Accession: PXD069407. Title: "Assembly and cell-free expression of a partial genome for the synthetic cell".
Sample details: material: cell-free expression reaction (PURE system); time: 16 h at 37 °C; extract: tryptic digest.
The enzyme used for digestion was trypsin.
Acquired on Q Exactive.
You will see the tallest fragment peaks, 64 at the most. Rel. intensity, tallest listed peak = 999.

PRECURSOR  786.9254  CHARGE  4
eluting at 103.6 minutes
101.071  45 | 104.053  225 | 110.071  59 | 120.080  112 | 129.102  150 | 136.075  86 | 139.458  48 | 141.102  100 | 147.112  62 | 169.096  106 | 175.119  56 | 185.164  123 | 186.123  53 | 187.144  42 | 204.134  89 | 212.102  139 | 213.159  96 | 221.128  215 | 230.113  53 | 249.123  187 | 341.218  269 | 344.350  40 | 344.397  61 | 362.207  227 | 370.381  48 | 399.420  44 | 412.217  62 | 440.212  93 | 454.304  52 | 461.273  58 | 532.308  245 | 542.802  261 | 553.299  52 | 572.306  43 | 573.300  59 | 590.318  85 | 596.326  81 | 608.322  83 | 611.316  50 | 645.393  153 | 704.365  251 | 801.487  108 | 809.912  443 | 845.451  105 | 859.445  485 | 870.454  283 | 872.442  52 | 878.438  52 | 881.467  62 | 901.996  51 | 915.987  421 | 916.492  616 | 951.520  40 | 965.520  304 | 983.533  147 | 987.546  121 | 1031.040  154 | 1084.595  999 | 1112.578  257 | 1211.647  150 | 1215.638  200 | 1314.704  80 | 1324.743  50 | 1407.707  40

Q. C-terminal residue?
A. Lysine, symbol K.

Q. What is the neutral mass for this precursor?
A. By the relation M = (m/z − 1.00728) × 4, M is 3143.672 Da.

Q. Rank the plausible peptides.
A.
1. PLRDEVRPIDTDPNVLVMPADGVISQLGK | very high

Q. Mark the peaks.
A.
101.07,immonium Q
104.05,immonium M
129.10,y1-H2O
141.10,PA-CO internal
147.11,y1
169.10,PA internal
175.12,b3-H2O++
185.16,VL-CO internal
186.12,y2-H2O
204.13,y2
212.10,PN internal
213.16,VL internal
440.21,PADGV internal
532.31,y5
542.80,y11++
553.30,PADGVI internal
573.30,b15+++
596.33,b10++
608.32,y12++
611.32,b5
645.39,y6
704.37,b12++
801.49,y8
809.91,b14++
845.45,y24+++
859.45,b15++
915.99,b16++
916.49,b16++ isotope
965.52,b17++
987.55,y10
1031.04,b18++
1084.60,y11
1215.64,y12
1314.70,y13
1407.71,b12

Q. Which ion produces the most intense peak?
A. Peak at m/z 1084.595, assigned y11: the last 11 residues (PADGVISQLGK), charge 1+.

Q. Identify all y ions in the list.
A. y1, y2, y5, y6, y8, y10, y11, y12, y13 and y24.

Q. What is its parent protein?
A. Phosphatidylserine decarboxylase proenzyme (psd, P0A8K3, Escherichia coli), residues 70 to 98.